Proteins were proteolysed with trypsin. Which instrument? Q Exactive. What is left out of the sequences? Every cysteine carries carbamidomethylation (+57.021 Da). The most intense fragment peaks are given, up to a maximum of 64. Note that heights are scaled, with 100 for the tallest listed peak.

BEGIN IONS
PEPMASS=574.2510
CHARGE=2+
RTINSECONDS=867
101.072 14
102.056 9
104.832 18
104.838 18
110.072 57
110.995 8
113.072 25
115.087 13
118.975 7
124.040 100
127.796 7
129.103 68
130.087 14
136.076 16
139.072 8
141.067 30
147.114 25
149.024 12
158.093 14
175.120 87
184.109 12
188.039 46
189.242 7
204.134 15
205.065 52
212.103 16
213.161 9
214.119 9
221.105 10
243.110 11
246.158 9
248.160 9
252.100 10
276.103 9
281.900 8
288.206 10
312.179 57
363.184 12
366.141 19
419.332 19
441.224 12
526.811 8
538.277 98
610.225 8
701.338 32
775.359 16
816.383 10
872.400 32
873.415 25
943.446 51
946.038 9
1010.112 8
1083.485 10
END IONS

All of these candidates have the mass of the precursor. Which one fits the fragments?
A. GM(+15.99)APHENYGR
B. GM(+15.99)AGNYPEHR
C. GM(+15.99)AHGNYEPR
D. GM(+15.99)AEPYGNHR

It's B: GM(+15.99)AGNYPEHR. Series b and y, matched ions: 6 for A, 10 for B, 5 for C and 6 for D.

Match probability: 99%
Fragment ions: y4 538.277, y1 175.120, y2 312.179, imm. H 110.072, b2 205.065, y8 943.446, y7 872.400, y5 701.338, b2-CH4SO 141.067, imm. Y 136.076, b3-CH4SO 212.103, y1-NH3 158.093, y3 441.224, internal AGN 243.110, b3 276.103, imm. E 102.056, b6 610.225